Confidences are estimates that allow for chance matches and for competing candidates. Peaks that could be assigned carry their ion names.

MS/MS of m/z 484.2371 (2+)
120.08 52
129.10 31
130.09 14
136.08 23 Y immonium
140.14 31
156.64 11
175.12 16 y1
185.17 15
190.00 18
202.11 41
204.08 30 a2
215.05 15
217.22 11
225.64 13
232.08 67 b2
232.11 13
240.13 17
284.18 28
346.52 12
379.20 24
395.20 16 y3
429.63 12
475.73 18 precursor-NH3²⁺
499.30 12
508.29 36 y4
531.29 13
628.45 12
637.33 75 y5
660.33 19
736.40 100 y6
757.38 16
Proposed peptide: AC(cam)VEIGYR
Assignment confidence: 99%
Other contenders: n/a
Mass error: +0.4 ppm; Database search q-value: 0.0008; Measured neutral mass: 966.460 Da

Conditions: The digestion used trypsin. The mass spectrometer used was LTQ Orbitrap Elite, with HCD as the fragmentation method.